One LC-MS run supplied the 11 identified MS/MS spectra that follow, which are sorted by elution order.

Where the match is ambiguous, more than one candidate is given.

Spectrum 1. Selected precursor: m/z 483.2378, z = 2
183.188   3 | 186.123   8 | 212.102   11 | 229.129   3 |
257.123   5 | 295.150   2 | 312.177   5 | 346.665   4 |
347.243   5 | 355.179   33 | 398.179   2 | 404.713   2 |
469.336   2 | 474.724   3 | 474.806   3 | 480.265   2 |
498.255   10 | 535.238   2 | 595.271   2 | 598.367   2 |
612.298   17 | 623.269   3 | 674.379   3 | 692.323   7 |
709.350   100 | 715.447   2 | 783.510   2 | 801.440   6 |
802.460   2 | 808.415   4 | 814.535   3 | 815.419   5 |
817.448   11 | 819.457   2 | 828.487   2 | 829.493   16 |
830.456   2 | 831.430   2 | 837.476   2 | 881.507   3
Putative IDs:
#1 [+43.0058]-NVPNWHR 99%
Assigned peaks: 312.177 y2 | 498.255 y3 | 612.298 y4 | 709.350 y5 | 355.179 y5²⁺ | 808.415 y6 | 404.713 y6²⁺ | 257.123 b2 | 295.150 y2-NH3 | 595.271 y4-NH3 | 692.323 y5-NH3 | 346.665 y5-NH3²⁺ | 229.129 a2 | 474.724 precursor-NH3²⁺ | 212.102 PN internal | 398.179 PNW internal | 535.238 PNWH internal

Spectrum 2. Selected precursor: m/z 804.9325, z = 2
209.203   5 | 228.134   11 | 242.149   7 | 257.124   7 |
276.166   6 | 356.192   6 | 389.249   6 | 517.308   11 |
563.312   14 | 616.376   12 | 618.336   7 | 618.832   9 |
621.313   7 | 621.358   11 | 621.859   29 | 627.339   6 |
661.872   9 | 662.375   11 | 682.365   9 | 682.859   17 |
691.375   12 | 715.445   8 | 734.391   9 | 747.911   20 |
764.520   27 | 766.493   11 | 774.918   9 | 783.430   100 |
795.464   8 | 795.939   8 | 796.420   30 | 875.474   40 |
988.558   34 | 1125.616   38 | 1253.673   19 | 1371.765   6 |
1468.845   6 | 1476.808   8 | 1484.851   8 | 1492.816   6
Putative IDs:
#1 [+43.0058]-ALQQHLC[+57.0215]VVQLTR 99%
Assigned peaks: 276.166 y2 | 389.249 y3 | 517.308 y4 | 616.376 y5 | 715.445 y6 | 875.474 y7 | 988.558 y8 | 1125.616 y9 | 563.312 y9²⁺ | 1253.673 y10 | 627.339 y10²⁺ | 691.375 y11²⁺ | 747.911 y12²⁺ | 228.134 b2 | 356.192 b3 | 621.313 b5 | 734.391 b6 | 618.336 y10-H2O²⁺ | 618.832 y10-NH3²⁺ | 682.365 y11-H2O²⁺ | 682.859 y11-NH3²⁺ | 1476.808 y12-H2O | 796.420 precursor-NH3²⁺ | 242.149 LQ internal | 257.124 QQ internal

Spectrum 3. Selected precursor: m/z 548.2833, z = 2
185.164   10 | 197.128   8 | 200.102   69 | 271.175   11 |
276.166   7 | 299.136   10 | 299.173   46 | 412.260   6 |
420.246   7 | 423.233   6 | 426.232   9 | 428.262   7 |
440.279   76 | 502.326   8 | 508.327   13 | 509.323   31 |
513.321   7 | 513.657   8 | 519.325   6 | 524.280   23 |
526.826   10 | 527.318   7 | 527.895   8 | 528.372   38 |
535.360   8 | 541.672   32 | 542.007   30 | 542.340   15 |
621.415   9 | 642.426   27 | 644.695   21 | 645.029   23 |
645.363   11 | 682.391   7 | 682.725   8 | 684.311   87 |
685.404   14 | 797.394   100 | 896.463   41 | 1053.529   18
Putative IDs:
#1 [+43.0058]-GVVLC[+57.0215]TFTR 99%
Assigned peaks: 276.166 y2 | 423.233 y3 | 524.280 y4 | 684.311 y5 | 797.394 y6 | 896.463 y7 | 200.102 b2 | 299.173 b3 | 271.175 a3

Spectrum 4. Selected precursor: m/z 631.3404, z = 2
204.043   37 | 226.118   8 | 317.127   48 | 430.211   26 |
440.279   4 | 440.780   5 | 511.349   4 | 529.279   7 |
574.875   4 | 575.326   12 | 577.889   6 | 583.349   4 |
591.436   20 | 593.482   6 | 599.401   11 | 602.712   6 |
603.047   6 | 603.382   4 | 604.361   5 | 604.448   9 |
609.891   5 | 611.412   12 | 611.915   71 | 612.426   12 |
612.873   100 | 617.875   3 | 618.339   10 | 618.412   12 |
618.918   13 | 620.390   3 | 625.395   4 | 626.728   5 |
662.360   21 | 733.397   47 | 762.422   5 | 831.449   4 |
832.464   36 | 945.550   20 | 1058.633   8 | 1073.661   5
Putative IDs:
#1 [+43.0058]-C[+57.0215]ILVASPGFVR 99%
Assigned peaks: 575.326 y5 | 662.360 y6 | 733.397 y7 | 832.464 y8 | 945.550 y9 | 1058.633 y10 | 204.043 b1 | 317.127 b2 | 430.211 b3 | 529.279 b4

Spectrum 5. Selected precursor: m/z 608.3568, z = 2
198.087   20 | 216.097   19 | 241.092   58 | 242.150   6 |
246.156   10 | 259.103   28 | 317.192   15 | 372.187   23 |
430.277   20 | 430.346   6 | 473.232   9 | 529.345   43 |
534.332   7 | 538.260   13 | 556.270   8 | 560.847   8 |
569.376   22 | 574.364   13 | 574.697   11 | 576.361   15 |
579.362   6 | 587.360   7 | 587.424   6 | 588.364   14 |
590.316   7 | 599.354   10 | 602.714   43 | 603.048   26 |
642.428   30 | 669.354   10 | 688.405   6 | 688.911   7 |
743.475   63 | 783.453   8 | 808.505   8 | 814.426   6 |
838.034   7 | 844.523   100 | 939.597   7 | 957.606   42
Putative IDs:
#1 [+43.0058]-SQLTTIVLAAR 99%
Assigned peaks: 246.156 y2 | 317.192 y3 | 430.277 y4 | 529.345 y5 | 642.428 y6 | 743.475 y7 | 844.523 y8 | 957.606 y9 | 259.103 b2 | 372.187 b3 | 473.232 b4 | 939.597 y9-H2O | 534.332 y10-H2O²⁺ | 241.092 b2-H2O | 556.270 b5-H2O | 669.354 b6-H2O | 599.354 precursor-H2O²⁺ | 242.150 QL internal

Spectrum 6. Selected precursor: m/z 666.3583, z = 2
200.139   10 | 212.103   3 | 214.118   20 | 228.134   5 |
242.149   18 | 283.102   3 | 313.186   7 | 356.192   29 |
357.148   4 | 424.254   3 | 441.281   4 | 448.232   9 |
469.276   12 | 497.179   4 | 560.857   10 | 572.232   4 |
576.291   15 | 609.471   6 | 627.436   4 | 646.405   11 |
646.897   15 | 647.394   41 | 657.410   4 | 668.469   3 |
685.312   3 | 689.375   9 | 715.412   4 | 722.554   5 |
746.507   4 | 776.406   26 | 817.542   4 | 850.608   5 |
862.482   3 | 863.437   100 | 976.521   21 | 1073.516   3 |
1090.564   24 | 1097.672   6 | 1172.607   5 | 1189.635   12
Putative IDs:
#1 [+43.0058]-VVNISSLQC[+57.0215]LR 99%
Assigned peaks: 448.232 y3 | 576.291 y4 | 689.375 y5 | 776.406 y6 | 863.437 y7 | 976.521 y8 | 1090.564 y9 | 1189.635 y10 | 242.149 b2 | 356.192 b3 | 469.276 b4 | 1172.607 y10-NH3 | 441.281 a4 | 200.139 NI-CO internal | 214.118 VN internal | 228.134 NI internal

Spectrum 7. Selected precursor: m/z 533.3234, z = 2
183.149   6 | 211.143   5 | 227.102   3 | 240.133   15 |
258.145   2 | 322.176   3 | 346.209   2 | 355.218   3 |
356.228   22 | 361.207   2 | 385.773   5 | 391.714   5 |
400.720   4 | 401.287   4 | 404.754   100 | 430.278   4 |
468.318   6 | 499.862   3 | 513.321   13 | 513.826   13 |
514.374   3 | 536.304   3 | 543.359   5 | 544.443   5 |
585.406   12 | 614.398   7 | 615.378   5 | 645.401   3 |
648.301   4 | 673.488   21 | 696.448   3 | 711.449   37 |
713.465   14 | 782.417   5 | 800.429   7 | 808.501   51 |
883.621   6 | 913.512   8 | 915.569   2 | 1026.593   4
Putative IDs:
#1 [+43.0058]-TLPPALAALR 99%
Assigned peaks: 430.278 y4 | 543.359 y5 | 614.398 y6 | 711.449 y7 | 356.228 y7²⁺ | 808.501 y8 | 404.754 y8²⁺ | 258.145 b2 | 240.133 b2-H2O | 183.149 LP-CO internal | 211.143 LP internal

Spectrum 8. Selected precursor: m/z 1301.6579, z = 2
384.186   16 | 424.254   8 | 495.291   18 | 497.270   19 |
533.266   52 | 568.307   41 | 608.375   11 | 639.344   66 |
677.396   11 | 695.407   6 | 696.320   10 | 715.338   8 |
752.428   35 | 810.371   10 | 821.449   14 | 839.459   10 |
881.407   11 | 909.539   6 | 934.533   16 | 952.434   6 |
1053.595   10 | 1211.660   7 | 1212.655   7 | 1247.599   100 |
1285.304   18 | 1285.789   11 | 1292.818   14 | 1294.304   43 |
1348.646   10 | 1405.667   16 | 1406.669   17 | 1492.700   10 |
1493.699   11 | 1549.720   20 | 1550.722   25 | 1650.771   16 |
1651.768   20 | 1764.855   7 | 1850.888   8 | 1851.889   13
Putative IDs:
#1 [+43.0058]-TPAALAALSLTGSGTPPTAANYPSSSR 99%
Assigned peaks: 533.266 y5 | 810.371 y7 | 881.407 y8 | 1247.599 y12 | 1348.646 y13 | 1405.667 y14 | 1492.700 y15 | 1549.720 y16 | 1650.771 y17 | 1850.888 y19 | 384.186 b4 | 497.270 b5 | 568.307 b6 | 639.344 b7 | 752.428 b8 | 839.459 b9 | 1053.595 b11 | 821.449 b9-H2O | 934.533 b10-H2O | 424.254 PAALA internal | 495.291 PAALAA internal | 1406.669 y14 isotope | 1493.699 y15 isotope | 1550.722 y16 isotope | 1651.768 y17 isotope | 1851.889 y19 isotope

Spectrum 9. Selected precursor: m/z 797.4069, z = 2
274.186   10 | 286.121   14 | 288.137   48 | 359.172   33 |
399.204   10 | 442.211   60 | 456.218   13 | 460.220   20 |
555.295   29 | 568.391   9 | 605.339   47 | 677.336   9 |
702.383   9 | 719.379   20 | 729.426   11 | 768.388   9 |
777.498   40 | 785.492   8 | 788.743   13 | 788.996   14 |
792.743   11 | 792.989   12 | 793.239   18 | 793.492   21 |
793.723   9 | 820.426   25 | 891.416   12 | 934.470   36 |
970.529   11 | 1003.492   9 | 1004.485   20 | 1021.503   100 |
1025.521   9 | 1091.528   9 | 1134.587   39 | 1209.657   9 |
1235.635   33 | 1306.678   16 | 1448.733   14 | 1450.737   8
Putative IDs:
#1 [+43.0058]-LMATLSNTNPSFVR 99%
Assigned peaks: 274.186 y2 | 605.339 y5 | 719.379 y6 | 820.426 y7 | 934.470 y8 | 1021.503 y9 | 1134.587 y10 | 1235.635 y11 | 1306.678 y12 | 288.137 b2 | 359.172 b3 | 460.220 b4 | 1003.492 y9-H2O | 1004.485 y9-NH3 | 442.211 b4-H2O | 555.295 b5-H2O

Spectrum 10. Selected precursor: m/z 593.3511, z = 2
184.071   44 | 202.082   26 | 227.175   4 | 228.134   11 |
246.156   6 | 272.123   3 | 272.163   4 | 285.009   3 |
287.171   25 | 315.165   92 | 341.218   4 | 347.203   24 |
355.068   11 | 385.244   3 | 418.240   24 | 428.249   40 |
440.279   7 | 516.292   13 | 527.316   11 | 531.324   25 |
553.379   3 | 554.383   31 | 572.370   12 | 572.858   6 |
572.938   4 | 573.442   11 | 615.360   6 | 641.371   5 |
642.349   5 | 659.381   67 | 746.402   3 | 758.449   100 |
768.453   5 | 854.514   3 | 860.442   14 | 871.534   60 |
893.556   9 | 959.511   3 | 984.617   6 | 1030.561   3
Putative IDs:
#1 [+43.0058]-SALLVQLATAR 99%
Assigned peaks: 246.156 y2 | 347.203 y3 | 418.240 y4 | 531.324 y5 | 659.381 y6 | 758.449 y7 | 871.534 y8 | 984.617 y9 | 202.082 b2 | 315.165 b3 | 428.249 b4 | 527.316 b5 | 768.453 b7 | 641.371 y6-H2O | 642.349 y6-NH3 | 854.514 y8-NH3 | 184.071 b2-H2O | 287.171 a3 | 227.175 LL internal | 228.134 VQ internal | 341.218 LVQ internal

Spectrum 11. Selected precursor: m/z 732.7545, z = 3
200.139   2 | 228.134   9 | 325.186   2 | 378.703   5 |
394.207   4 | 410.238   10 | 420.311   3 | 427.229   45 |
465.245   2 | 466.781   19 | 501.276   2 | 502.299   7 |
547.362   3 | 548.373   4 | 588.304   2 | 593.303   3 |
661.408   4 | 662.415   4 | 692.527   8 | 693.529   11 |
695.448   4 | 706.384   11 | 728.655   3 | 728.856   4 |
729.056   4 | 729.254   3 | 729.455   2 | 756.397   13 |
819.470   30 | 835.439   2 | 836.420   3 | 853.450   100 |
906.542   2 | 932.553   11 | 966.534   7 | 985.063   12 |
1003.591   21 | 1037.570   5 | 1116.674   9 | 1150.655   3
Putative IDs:
#1 [+43.0058]-ALPPAQAGALLLALPPASPSAAR 90%
Assigned peaks: 501.276 y5 | 588.304 y6 | 756.397 y8 | 378.703 y8²⁺ | 853.450 y9 | 427.229 y9²⁺ | 966.534 y10 | 1037.570 y11 | 1150.655 y12 | 985.063 y21²⁺ | 228.134 b2 | 325.186 b3 | 835.439 y9-H2O | 836.420 y9-NH3 | 200.139 a2 | 394.207 PPAQ internal | 465.245 PPAQA internal

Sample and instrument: Organism of origin: Homo sapiens. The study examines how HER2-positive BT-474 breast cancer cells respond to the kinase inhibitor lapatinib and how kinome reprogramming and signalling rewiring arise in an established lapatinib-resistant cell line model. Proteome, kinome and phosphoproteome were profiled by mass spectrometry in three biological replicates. Conditions of this sample: strain: BT-474; material: cultured breast cancer cells; extract: full proteome, hydrophilic strong anion exchange fractionation; fraction: 1. The peptides come from proteins digested with trypsin. Frag. method: HCD.